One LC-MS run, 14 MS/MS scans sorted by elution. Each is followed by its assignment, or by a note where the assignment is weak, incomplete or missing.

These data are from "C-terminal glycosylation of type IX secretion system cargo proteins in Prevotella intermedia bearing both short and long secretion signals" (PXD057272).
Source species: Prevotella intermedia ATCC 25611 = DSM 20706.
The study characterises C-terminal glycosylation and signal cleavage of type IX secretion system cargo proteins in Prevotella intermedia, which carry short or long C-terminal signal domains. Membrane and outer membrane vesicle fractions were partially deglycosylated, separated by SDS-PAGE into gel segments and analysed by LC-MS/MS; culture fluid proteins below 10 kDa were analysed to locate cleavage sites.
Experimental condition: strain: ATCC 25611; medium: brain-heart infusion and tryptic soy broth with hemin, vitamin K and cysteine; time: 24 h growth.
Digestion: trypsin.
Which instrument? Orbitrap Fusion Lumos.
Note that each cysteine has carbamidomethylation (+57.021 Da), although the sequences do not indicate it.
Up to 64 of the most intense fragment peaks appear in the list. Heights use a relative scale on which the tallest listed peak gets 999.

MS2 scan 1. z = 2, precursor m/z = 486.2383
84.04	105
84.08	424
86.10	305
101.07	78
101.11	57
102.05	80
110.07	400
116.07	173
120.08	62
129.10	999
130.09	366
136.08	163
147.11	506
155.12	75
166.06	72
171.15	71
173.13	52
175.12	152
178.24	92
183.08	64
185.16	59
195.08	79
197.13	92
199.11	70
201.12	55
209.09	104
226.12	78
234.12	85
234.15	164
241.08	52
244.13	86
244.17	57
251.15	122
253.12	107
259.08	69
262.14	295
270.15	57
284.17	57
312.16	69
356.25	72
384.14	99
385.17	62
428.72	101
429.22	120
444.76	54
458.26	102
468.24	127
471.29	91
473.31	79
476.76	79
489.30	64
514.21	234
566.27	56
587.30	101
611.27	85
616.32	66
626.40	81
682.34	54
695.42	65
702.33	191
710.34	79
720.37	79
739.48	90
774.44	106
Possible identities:
#1 [Delta:H(2)C(2)]-DKDEPVDK (prob. 0.85)
PTMs: an acetaldehyde adduct on the N-terminus; Theoretical neutral mass: 970.4607 Da; Bonds covered: 6 of 7; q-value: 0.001; Precursor neutral mass: 970.462 Da
Ions assigned:
- y1-H2O, 129.10
- y1, 147.11
- immonium K-NH3, 84.08
- y1-NH3, 130.09
- y2, 262.14
- b4, 514.21
- y6, 702.33
- b2-NH3, 253.12
- immonium E-H2O, 84.04
- y4, 458.26
- y5, 587.30
- y2-H2O, 244.13
- b5, 611.27
- immonium E, 102.05
- b6, 710.34
- internal PVD, 312.16
- b3, 385.17
- b2, 270.15
- immonium K, 101.11
- a6, 682.34

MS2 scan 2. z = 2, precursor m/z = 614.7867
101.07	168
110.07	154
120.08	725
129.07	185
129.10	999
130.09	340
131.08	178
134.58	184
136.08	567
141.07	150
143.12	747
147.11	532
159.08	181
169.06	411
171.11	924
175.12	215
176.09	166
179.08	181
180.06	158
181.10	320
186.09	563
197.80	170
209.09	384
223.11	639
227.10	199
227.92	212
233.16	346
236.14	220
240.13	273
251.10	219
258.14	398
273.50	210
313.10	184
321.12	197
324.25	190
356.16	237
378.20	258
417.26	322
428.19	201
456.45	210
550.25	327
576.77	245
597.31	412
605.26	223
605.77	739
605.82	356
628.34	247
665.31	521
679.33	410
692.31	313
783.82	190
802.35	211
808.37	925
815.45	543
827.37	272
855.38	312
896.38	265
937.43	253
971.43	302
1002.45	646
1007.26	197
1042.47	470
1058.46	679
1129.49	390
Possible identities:
#1 VASYEGTE[Methyl]SSGK (prob. 0.50)
#2 VASYE[Methyl]GTESSGK (prob. 0.35)
Precursor neutral mass: 1227.559 Da
Ions assigned (best match):
- y1-H2O, 129.10
- y8, 808.37
- b2, 171.11
- a2, 143.12
- y10, 1058.46
- immonium Y, 136.08
- y1, 147.11
- y7, 679.33
- b3, 258.14
- y11, 1129.49
- y1-NH3, 130.09
- b5, 550.25
- y9, 971.43
- b3-H2O, 240.13
- y4, 378.20

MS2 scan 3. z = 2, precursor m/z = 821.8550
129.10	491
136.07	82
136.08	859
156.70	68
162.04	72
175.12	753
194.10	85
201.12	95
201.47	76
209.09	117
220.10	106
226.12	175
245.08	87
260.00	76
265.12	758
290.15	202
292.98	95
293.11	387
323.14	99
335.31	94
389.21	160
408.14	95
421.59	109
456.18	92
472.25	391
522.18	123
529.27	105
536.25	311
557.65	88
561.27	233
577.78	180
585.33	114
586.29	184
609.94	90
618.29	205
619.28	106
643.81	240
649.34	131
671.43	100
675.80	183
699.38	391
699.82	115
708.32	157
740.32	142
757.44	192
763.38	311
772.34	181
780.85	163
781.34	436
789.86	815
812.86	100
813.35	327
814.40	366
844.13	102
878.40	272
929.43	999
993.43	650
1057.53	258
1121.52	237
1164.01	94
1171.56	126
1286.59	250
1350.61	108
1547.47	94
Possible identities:
#1 YEN[Deamidated]NKDDNIM[Oxidation]VDR (prob. 0.98)
PTMs: deamidation on N3 and oxidation on M10; Theoretical neutral mass: 1641.6941 Da; Bonds covered: 12 of 12; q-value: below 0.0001; Precursor neutral mass: 1641.695 Da
Ions assigned:
- y8-CH4SO, 929.43
- immonium Y, 136.08
- prec-CH4SO++, 789.86
- a2, 265.12
- y1, 175.12
- y8, 993.43
- y4-CH4SO, 472.25
- y6-CH4SO, 699.38
- b2, 293.11
- y7-CH4SO, 814.40
- prec-NH3++, 813.35
- y4, 536.25
- y6, 763.38
- y7, 878.40
- y9-CH4SO, 1057.53
- y11-CH4SO++, 643.81
- y9, 1121.52
- y9++, 561.27
- y10++, 618.29
- y2, 290.15
- y10-CH4SO++, 586.29
- y11++, 675.80
- y3, 389.21
- y12-CH4SO++, 708.32
- y12++, 740.32
- y5, 649.34
- y10-CH4SO, 1171.56
- b4, 522.18
- y9-CH4SO++, 529.27
- prec-H2O++, 812.86
- b3, 408.14
- internal EN[Deamidated], 245.08

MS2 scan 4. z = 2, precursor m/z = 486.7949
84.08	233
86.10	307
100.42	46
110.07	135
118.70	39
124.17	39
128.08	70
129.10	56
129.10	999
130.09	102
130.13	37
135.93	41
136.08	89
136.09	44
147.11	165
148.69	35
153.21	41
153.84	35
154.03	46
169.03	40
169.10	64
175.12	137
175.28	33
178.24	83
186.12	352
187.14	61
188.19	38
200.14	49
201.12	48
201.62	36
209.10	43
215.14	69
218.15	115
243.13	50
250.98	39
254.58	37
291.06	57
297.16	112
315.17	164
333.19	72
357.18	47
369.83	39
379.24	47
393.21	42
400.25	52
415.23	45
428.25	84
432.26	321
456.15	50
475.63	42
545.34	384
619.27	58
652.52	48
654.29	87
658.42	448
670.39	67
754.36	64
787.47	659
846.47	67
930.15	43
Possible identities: not identified
Precursor neutral mass: 971.575 Da

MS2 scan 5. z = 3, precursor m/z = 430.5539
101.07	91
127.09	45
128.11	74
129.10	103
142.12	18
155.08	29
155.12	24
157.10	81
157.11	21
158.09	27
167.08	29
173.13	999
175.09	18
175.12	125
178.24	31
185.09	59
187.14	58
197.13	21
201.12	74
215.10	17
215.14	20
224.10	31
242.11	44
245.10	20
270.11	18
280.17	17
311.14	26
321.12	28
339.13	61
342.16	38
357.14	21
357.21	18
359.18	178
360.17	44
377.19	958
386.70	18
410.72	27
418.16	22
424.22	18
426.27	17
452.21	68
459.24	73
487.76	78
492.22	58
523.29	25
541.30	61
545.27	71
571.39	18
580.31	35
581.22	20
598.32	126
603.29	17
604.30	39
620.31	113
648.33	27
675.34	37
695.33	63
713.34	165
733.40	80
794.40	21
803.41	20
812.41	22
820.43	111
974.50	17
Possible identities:
#1 TVDGPSLKDW[Oxidation]R (prob. 0.90)
PTMs: oxidation on W10; Theoretical neutral mass: 1288.6412 Da; Bonds covered: 9 of 10; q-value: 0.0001; Precursor neutral mass: 1288.640 Da
Ions assigned:
- a2, 173.13
- y2, 377.19
- y2-H2O, 359.18
- y1, 175.12
- y4, 620.31
- y6, 820.43
- internal PS-CO, 157.10
- y5, 733.40
- y8++, 487.76
- b2, 201.12
- y7++, 459.24
- y9++, 545.27
- b5-H2O, 452.21
- internal PSLKD, 541.30
- internal PS, 185.09
- y3, 492.22
- internal GP-CO, 127.09
- y2-NH3, 360.17
- internal GPS, 242.11
- internal GPS-H2O, 224.10
- internal GP, 155.08
- internal PS-H2O, 167.08
- y1-NH3, 158.09
- y6++, 410.72
- y1-H2O, 157.11
- internal DGPS, 357.14
- y6-NH3, 803.41
- internal DGP, 270.11
- internal LKD, 357.21
- internal VD, 215.10
- y8, 974.50
- internal PSLK, 426.27
- y4-NH3, 603.29

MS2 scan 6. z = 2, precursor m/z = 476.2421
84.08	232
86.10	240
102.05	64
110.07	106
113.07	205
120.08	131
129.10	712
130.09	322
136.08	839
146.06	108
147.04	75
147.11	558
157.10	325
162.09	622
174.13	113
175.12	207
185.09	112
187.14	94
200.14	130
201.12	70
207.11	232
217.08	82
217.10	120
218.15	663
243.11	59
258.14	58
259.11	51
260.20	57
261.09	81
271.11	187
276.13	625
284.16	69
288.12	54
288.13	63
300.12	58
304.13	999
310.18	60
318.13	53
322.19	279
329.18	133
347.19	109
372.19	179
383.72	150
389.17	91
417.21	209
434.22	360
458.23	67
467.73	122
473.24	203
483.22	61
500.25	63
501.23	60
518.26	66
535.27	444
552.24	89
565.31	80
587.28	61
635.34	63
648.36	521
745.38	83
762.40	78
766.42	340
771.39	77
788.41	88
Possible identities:
#1 [Delta:H(2)C(2)]-YNLTSEAK (prob. 0.90)
PTMs: an acetaldehyde adduct on the N-terminus; Theoretical neutral mass: 950.4709 Da; Bonds covered: 7 of 7; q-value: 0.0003; Precursor neutral mass: 950.470 Da
Ions assigned:
- b2, 304.13
- immonium Y, 136.08
- y1-H2O, 129.10
- y2, 218.15
- a2, 276.13
- a1, 162.09
- y1, 147.11
- y6, 648.36
- y5, 535.27
- y4, 434.22
- y1-NH3, 130.09
- immonium L/I, 86.10
- immonium K-NH3, 84.08
- b3, 417.21
- y3-H2O, 329.18
- y2-H2O, 200.14
- prec-NH3++, 467.73
- y3, 347.19
- internal TSEA, 389.17
- y7-NH3, 745.38
- internal SE, 217.08
- y7, 762.40
- y2-NH3, 201.12
- b4, 518.26
- immonium E, 102.05
- b4-H2O, 500.25
- b5-H2O, 587.28
- b4-NH3, 501.23
- internal TSE-H2O, 300.12
- internal SEA, 288.12
- internal TSE, 318.13

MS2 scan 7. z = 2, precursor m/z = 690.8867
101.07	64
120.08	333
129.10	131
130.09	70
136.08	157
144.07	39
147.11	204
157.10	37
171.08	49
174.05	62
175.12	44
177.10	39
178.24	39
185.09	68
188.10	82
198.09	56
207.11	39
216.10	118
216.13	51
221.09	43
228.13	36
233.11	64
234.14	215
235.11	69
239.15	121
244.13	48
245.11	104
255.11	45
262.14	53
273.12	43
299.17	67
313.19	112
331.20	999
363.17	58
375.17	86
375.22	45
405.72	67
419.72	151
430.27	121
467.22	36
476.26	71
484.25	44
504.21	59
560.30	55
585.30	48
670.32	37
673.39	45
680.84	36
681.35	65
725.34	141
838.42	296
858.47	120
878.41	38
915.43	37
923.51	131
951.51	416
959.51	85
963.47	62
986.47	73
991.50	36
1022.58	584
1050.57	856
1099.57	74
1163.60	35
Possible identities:
#1 [Delta:H(2)C(2)]-VRPGCEIIVPSK (prob. 0.65)
Precursor neutral mass: 1379.759 Da
Ions assigned:
- y3, 331.20
- b9, 1050.57
- a9, 1022.58
- b8, 951.51
- b7, 838.42
- y2, 234.14
- y1, 147.11
- b7++, 419.72
- b6, 725.34
- y1-H2O, 129.10
- a8, 923.51
- y4, 430.27
- y3-H2O, 313.19
- y10, 1099.57
- b8++, 476.26
- y1-NH3, 130.09
- internal PS, 185.09
- b6++, 363.17
- y2-H2O, 216.13
- internal PGCEII, 670.32
- internal PS-CO, 157.10

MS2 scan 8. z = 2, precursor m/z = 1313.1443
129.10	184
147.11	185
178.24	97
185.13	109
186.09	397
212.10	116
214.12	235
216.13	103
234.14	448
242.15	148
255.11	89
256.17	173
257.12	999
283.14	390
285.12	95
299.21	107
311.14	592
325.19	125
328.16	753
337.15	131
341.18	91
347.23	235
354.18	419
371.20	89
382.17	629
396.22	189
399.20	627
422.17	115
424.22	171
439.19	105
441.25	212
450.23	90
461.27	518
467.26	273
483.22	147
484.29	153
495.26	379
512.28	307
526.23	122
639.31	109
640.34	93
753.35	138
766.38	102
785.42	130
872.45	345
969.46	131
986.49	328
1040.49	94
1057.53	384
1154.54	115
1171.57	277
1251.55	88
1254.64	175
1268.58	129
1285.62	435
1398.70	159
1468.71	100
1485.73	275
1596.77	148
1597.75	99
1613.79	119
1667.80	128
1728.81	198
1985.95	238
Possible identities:
#1 ANAAALQGSLDQSLNNANSNN[Ammonia-loss]INISK (prob. 0.55)
#2 ANAAALQGSLDQSLNNANSN[Ammonia-loss]NINISK (prob. 0.15)
Precursor neutral mass: 2624.274 Da
Ions assigned (best match):
- b3, 257.12
- b4, 328.16
- b5-NH3, 382.17
- b5, 399.20
- b4-NH3, 311.14
- y4, 461.27
- y2, 234.14
- y12, 1285.62
- b2, 186.09
- y10, 1057.53
- b6-NH3, 495.26
- y8, 872.45
- y9, 986.49
- b6, 512.28
- y11, 1171.57
- y14, 1485.73
- y19, 1985.95
- internal AAA, 214.12
- y3, 347.23
- y16, 1728.81
- y1, 147.11
- y1-H2O, 129.10
- internal AAL, 256.17
- y13, 1398.70
- a6, 484.29
- internal LQ, 242.15
- y15-NH3, 1596.77
- y9-NH3, 969.46
- y7, 785.42
- y12-NH3, 1268.58
- y15, 1613.79
- y11-NH3, 1154.54
- internal AL, 185.13
- internal NN[Ammonia-loss]IN, 439.19
- y2-H2O, 216.13
- b9-H2O, 766.38
- y14-NH3, 1468.71
- y10-NH3, 1040.49
- b7, 640.34
- a5, 371.20

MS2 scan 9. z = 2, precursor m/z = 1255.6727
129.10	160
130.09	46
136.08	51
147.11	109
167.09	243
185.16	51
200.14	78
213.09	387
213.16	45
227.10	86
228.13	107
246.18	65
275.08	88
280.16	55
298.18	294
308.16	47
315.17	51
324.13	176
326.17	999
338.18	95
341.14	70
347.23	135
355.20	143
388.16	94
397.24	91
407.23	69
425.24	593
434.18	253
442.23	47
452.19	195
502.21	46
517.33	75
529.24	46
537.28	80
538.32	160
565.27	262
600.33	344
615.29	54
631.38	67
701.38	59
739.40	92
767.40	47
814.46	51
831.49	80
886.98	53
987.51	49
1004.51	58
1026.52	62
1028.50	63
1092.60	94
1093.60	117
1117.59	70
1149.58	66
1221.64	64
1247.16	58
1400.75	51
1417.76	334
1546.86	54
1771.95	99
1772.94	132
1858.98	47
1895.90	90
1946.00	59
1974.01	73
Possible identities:
#1 [Delta:H(2)C(2)]-EGIVINSPEKPVEGGFSLNGLTVK (prob. 0.90)
PTMs: an acetaldehyde adduct on the N-terminus; Theoretical neutral mass: 2509.3428 Da; Bonds covered: 15 of 23; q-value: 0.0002; Precursor neutral mass: 2509.331 Da
Ions assigned:
- b3, 326.17
- b4, 425.24
- b2, 213.09
- y14, 1417.76
- a3, 298.18
- y1-H2O, 129.10
- b5, 538.32
- internal PEK, 355.20
- y3, 347.23
- y17 isotope, 1772.94
- y11 isotope, 1093.60
- y1, 147.11
- internal IN, 228.13
- y17, 1771.95
- y11, 1092.60
- b7, 739.40
- a4, 397.24
- internal PE, 227.10
- y8, 831.49
- internal IN-CO, 200.14
- y5, 517.33
- b4-H2O, 407.23
- y6, 631.38
- y2, 246.18
- y12, 1221.64
- prec-NH3++, 1247.16
- internal INS, 315.17
- internal IV-CO, 185.16
- y8-NH3, 814.46
- internal SPEK, 442.23
- b3-H2O, 308.16
- y18, 1858.98
- y1-NH3, 130.09
- internal IV, 213.16

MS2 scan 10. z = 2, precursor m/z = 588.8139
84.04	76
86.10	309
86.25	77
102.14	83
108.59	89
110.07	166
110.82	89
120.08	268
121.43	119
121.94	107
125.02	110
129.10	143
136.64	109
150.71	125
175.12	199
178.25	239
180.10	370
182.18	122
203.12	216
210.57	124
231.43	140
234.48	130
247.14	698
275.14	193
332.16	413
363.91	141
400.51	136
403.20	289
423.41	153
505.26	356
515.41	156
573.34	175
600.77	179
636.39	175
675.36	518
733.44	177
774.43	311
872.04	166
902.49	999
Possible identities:
#1 [Delta:H(2)C(2)]-TFGAVGIGLCR (prob. 0.85)
PTMs: an acetaldehyde adduct on the N-terminus; Theoretical neutral mass: 1175.6121 Da; Bonds covered: 6 of 10; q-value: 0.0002; Precursor neutral mass: 1175.613 Da
Ions assigned:
- y9, 902.49
- a2, 247.14
- y6, 675.36
- b3, 332.16
- y4, 505.26
- y7, 774.43
- immonium L/I, 86.10
- b4, 403.20
- immonium F, 120.08
- y1, 175.12
- b2, 275.14

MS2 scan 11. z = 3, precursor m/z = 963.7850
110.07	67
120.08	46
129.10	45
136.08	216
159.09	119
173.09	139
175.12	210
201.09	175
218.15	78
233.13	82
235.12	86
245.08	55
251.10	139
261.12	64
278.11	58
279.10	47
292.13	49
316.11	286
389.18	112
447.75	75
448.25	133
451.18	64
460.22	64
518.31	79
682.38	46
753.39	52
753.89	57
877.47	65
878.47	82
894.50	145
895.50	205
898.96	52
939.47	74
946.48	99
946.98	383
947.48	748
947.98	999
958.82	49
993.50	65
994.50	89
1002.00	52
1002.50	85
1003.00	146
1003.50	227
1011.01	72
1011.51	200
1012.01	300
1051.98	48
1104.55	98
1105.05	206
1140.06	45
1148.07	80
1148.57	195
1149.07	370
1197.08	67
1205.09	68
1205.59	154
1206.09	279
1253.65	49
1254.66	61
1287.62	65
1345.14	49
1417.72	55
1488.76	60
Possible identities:
#1 AEDYNSW[Trp->Kynurenin]QPYQAYFLDGRYPFVR (prob. 0.40)
Precursor neutral mass: 2888.333 Da
Ions assigned:
- y18++, 1149.07
- b3, 316.11
- y19++, 1206.09
- y16-NH3++ 3rd isotope, 1003.50
- immonium Y, 136.08
- y1, 175.12
- b2, 201.09
- y16-NH3++ 2nd isotope, 1003.00
- y7, 894.50
- a2, 173.09
- immonium W, 159.09
- internal QPY, 389.18
- y15++, 946.48
- y16-NH3++ isotope, 1002.50
- y4, 518.31
- y7++, 447.75
- y19-H2O++, 1197.08
- y20++, 1287.62
- y7-NH3, 877.47
- internal PYQA, 460.22
- y16-NH3++, 1002.00
- y21++, 1345.14
- immonium F, 120.08
- y18-H2O++, 1140.06

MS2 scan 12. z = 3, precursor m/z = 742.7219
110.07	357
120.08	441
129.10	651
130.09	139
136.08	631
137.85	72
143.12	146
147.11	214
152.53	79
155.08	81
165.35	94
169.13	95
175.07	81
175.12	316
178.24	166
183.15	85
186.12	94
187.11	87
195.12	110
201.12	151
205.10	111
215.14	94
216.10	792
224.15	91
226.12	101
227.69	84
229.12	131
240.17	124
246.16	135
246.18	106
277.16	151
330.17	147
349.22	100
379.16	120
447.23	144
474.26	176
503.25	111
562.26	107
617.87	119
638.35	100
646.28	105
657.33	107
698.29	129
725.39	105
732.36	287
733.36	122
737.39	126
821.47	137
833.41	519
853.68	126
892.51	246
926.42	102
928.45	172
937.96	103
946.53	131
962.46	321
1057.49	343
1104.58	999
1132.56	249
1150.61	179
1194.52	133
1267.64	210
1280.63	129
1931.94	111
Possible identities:
#1 IKDLVDYVFGIETGLDSNAR at M+1 (prob. 0.99)
PTMs: none; Theoretical neutral mass: 2224.1376 Da; Bonds covered: 10 of 19; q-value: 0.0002; Precursor neutral mass: 2225.144 Da (M+1 peak)
Ions assigned:
- immonium Y, 136.08
- y8, 833.41
- immonium F, 120.08
- y9, 962.46
- y1, 175.12
- y7, 732.36
- y11, 1132.56
- b10, 1150.61
- y4, 447.23
- y2, 246.16
- b8, 946.53
- y6-H2O, 657.33
- y5, 562.26

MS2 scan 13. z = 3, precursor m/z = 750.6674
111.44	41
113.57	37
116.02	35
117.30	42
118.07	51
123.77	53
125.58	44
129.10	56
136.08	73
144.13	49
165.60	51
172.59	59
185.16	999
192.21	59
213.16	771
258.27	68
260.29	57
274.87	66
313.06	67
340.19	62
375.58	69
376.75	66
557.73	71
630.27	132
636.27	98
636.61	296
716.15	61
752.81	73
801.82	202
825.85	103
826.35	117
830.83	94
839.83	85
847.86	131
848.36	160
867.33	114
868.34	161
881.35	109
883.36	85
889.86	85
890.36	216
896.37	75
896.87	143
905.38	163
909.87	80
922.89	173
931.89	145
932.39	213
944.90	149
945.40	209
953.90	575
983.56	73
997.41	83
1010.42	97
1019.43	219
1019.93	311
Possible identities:
#1 LVMPDTSNVLQWFCTDGTK with a calcium ion in place of two protons (+37.947 Da) (unlocalised) (prob. 0.30)
Precursor neutral mass: 2248.980 Da
Ions assigned:
- a2, 185.16
- b2, 213.16
- y16++, 953.90
- y17++ isotope, 1019.93
- y17++, 1019.43
- y16-NH3++, 945.40
- y15++, 905.38
- y14++ isotope, 848.36
- y16-H2O++, 944.90
- y15-NH3++, 896.87
- y14++, 847.86
- y16+++, 636.27
- y17-H2O++, 1010.42
- y15-H2O++, 896.37
- y1-H2O, 129.10

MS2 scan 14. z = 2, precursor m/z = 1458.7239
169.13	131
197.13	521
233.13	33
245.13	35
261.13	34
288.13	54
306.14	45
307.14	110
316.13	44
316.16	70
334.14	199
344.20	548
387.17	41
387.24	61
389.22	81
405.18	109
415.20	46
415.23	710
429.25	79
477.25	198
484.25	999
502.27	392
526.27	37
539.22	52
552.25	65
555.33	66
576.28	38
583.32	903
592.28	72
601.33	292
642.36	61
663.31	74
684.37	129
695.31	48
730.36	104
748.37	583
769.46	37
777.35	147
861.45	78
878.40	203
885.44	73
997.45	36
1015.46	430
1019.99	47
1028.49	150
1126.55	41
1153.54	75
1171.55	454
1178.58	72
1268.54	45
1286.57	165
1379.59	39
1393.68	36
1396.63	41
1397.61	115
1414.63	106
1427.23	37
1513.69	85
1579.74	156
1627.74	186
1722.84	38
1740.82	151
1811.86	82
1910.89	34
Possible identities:
#1 [Delta:H(2)C(2)]-VAFASVM[Oxidation]LPFALNVQDGVHTNADGLCK (prob. 0.90)
PTMs: an acetaldehyde adduct on the N-terminus and oxidation on M7; Theoretical neutral mass: 2915.4310 Da; Bonds covered: 21 of 26; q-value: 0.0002; Precursor neutral mass: 2915.433 Da
Ions assigned:
- b5-H2O, 484.25
- b6-H2O, 583.32
- b4, 415.23
- b7, 748.37
- b3, 344.20
- b2, 197.13
- y11, 1171.55
- y9, 1015.46
- b5, 502.27
- b6, 601.33
- y8, 878.40
- internal SVM[Oxidation], 334.14
- y4, 477.25
- y15, 1627.74
- y12, 1286.57
- y16, 1740.82
- y19++, 1028.49
- y7, 777.35
- a2, 169.13
- b7-CH4SO, 684.37
- y13-NH3, 1397.61
- y2, 307.14
- internal ASVM[Oxidation], 405.18
- y13, 1414.63
- b7-H2O, 730.36
- y14, 1513.69
- y17, 1811.86
- internal LPFA, 429.25
- b8, 861.45
- y11-H2O, 1153.54
- y6, 663.31
- y5, 592.28
- internal PFA, 316.16
- a4, 387.24
- internal PFALNV, 642.36
- internal FAS-H2O, 288.13
- y19-NH3++, 1019.99
- internal FAS, 306.14
- internal SVM[Oxidation]-H2O, 316.13
- y13-H2O, 1396.63
- y9-H2O, 997.45
- internal PF, 245.13
- internal M[Oxidation]L, 261.13
- internal M[Oxidation]L-CO, 233.13